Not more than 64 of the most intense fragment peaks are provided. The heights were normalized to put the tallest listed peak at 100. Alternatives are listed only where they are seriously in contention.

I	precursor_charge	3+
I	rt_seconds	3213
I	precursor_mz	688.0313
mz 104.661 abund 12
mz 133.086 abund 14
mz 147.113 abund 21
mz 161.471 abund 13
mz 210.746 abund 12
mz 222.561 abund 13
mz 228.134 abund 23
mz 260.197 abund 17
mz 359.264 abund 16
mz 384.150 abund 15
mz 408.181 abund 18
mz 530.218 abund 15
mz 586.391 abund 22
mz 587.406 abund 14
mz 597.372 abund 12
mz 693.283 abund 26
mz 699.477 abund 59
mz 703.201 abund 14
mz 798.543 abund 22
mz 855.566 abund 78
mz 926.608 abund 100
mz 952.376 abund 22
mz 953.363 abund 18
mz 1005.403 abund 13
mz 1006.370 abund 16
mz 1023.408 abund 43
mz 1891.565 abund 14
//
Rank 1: DGASAQYGSDAIAGVINIVLK (almost certain, 99%)
Modified residues: none
Molecular formula: C90H148N24O31
Monoisotopic mass: 2061.0742 Da
Intensity explained: 71%
Bond coverage: 11 of 20
Protein's organism: Cellulophaga lytica
Precursor neutral mass: 2061.072 Da
Annotation: y9 (926.608), y8 (855.566), y6 (699.477), b11 (1023.408), b7 (693.283), internal-IN (228.134), y5 (586.391), y7 (798.543), y1 (147.113), y2 (260.197), y3 (359.264), b11-17 (1006.370), b6 (530.218), b5-18 (384.150)

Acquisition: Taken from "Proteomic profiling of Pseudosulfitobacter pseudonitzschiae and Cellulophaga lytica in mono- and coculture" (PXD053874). Species in the dataset: Cellulophaga lytica and Pseudosulfitobacter pseudonitzschiae. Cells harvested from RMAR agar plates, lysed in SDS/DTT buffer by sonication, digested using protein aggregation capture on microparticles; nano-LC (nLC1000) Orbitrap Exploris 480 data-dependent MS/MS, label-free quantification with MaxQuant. Sample details: material: cells from agar colonies; medium: RMAR agar (1.2% agar). The protease here was trypsin. Acquisition: HCD on Orbitrap Exploris 480.